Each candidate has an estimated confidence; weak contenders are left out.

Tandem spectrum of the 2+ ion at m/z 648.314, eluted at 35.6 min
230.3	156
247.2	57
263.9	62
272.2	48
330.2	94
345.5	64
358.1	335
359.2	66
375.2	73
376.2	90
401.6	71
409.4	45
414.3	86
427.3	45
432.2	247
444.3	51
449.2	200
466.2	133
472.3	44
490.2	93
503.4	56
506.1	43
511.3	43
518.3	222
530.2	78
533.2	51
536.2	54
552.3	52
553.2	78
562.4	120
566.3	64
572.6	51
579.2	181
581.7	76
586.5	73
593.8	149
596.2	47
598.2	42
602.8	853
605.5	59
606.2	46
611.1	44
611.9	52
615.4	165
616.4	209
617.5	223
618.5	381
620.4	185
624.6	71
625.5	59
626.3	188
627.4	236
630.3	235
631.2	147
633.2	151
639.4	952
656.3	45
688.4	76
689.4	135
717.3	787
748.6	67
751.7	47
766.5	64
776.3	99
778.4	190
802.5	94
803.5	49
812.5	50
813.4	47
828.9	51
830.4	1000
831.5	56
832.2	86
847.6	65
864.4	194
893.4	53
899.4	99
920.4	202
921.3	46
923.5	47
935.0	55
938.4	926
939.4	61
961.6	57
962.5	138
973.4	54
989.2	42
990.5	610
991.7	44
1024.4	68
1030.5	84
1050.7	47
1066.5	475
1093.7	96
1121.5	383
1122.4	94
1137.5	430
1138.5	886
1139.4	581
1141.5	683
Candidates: {"[TMT6plex]-QC[Carbamidomethyl]QALC[Carbamidomethyl]MR": "99%"}
Mods: a TMT 6/10/11-plex tag on the N-terminus, carbamidomethylation on C2 and carbamidomethylation on C6 | Theoretical neutral mass: 1294.6147 Da | Explained intensity: 40% | Cleavages seen: 6 of 7 | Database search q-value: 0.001 | Protein's organism: Homo sapiens | Neutral mass: 1294.613 Da
Labelled peaks: 330.2 a1; 358.1 b1; 359.2 b1 M+1; 449.2 y3-17; 466.2 y3; 490.2 a2; 518.3 b2; 579.2 y4; 639.4 prec-18^2; 717.3 b4; 778.4 y6; 802.5 a5; 812.5 b5-18; 830.4 b5; 831.5 b5 M+1; 920.4 y7-18; 938.4 y7; 939.4 y7 M+1; 962.5 a6; 973.4 b6-17; 990.5 b6; 1121.5 b7; 1122.4 b7 M+1

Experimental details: Sample organism: Homo sapiens. Experimental condition: fraction: 17. The peptides come from proteins digested with trypsin. Acquisition details: instrument Orbitrap Fusion Lumos, fragmentation CID. Fragment masses are of low resolution, good to about 0.5 m/z.